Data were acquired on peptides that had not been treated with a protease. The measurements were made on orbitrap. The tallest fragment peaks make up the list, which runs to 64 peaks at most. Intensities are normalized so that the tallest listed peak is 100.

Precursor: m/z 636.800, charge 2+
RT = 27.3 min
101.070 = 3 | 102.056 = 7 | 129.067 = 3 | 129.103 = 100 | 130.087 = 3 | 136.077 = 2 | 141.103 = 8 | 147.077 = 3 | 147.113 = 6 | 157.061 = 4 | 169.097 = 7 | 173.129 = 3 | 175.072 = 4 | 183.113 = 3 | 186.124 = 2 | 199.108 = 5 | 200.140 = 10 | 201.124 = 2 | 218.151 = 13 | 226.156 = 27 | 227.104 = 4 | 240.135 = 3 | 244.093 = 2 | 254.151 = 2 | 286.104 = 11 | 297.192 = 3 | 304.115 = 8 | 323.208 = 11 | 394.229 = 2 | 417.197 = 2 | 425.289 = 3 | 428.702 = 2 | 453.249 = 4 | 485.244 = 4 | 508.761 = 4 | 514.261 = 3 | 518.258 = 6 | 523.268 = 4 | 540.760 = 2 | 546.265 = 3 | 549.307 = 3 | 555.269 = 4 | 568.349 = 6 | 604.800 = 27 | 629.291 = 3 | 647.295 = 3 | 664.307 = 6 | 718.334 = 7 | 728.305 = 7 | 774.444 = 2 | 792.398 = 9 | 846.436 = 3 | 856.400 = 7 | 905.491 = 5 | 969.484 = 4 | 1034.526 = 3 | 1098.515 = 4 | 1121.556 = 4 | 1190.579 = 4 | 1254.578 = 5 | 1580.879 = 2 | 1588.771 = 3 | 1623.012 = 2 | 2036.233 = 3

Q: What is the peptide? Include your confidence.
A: SSELKNRM[Oxidation]EY (high)

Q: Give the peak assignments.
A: E immonium = 102.056 | Y immonium = 136.077 | a2 = 147.077 | b2-H2O = 157.061 | b2 = 175.072 | b3-H2O = 286.104 | b3 = 304.115 | b4 = 417.197 | y6^2+ = 428.702 | y7-CH4SO^2+ = 453.249 | y7^2+ = 485.244 | y8-H2O^2+ = 540.760 | b9^2+ = 546.265 | precursor-CH4SO^2+ = 604.800 | y5-CH4SO = 664.307 | y5 = 728.305 | y6-CH4SO = 792.398 | y6 = 856.400 | y7-CH4SO = 905.491 | y7 = 969.484 | y8-CH4SO = 1034.526 | y8 = 1098.515 | y9-CH4SO = 1121.556

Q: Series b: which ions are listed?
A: b2, b3, b4 and b9.